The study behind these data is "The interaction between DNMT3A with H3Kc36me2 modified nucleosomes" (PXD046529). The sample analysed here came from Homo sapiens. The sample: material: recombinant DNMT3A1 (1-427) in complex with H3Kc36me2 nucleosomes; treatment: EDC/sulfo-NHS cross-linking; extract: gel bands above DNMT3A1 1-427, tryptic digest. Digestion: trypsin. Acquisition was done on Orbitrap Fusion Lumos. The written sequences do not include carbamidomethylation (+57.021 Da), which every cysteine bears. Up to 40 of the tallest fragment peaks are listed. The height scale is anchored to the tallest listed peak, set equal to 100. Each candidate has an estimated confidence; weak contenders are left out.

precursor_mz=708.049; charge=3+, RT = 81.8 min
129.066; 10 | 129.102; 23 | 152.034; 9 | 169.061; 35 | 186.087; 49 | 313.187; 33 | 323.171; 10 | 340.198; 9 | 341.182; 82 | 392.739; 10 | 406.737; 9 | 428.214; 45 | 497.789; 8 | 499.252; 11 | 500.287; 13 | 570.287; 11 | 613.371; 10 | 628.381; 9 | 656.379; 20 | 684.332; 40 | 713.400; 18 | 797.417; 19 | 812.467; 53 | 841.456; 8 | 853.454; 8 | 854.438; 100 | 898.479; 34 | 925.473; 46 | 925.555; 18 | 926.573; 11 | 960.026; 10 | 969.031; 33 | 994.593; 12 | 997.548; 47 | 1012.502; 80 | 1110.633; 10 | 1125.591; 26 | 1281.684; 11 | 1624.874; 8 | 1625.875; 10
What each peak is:
341.182,y3 +PN[Ammonia-loss]K
428.214,y4 +S
499.252,y5 +A
570.287,y6 +A
684.332,y7 +N
797.417,y8 +I
854.438,y9 +G
925.473,y10 +A
1012.502,y11 +S
1125.591,y12 +L
1281.684,y14 +GV
1624.874,y17 +PFV
969.031,y20 2+ +PSK
186.087,b2 +GQ
841.456,b8
898.479,b9 +G
997.548,b10 +V
1110.633,b11 +L
129.102,y1-H2O
323.171,y3-H2O
960.026,y20-H2O 2+
169.061,b2-NH3
129.066,internal AG
313.187,internal PSK
500.287,internal PFVGV
613.371,internal PFVGVL
656.379,internal PSKPFV
1625.875,y17 isotope
Shortlist: {"GQPSKPFVGVLSAGINAASPN[Ammonia-loss]K": "medium, 75%", "other": "very low, 25%"}